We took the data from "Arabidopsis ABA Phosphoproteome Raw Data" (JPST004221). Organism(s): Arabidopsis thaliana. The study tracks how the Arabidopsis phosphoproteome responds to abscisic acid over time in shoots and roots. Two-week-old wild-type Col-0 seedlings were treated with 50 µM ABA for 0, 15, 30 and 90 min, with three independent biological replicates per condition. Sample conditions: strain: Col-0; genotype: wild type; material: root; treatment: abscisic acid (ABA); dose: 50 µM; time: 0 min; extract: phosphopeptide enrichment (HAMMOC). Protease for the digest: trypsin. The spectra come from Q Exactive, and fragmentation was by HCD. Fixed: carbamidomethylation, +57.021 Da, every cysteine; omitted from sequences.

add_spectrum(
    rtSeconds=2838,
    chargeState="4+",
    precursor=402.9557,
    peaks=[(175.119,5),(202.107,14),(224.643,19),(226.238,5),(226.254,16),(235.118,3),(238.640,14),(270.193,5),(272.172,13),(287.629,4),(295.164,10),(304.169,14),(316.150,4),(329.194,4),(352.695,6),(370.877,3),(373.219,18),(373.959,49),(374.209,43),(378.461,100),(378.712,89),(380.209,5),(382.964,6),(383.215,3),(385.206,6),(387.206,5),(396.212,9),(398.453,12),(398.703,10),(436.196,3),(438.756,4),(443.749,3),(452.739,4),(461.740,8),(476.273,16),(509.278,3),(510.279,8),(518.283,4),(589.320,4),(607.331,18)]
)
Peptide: RLS(+79.97)HLDSIPHTPR (99%)
Modifications: phosphorylation on S3 | Molecular formula: C66H110N23O22P | Calculated mass: 1607.7933 Da | Error: +0.2 ppm | Intensity explained: 67% | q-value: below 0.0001 | Order not fixed by the main ion series: R1-L2, S3-H4, D6-I8
Matched peaks:
* 378.46 = precursor-H3PO4^4+
* 378.71 = precursor-H3PO4^4+ 13C
* 607.33 = y5
* 373.22 = y3
* 476.27 = b4-H3PO4
* 304.17 = y5^2+
* 238.64 = b4-H3PO4^2+
* 272.17 = y2
* 398.45 = precursor-H2O^4+
* 398.70 = precursor-NH3^4+
* 295.16 = y5-H2O^2+
* 396.21 = b7-H3PO4^2+
* 510.28 = y4
* 461.74 = y8^2+
* 352.70 = b6-H3PO4^2+
* 270.19 = b2
* 175.12 = y1
* 518.28 = y9^2+
* 287.63 = b4^2+
* 589.32 = y5-H2O
* 452.74 = y8-H2O^2+
* 316.15 = int LDS
* 235.12 = int PH
* 509.28 = y9-H2O^2+
* 436.20 = b7-H2O^2+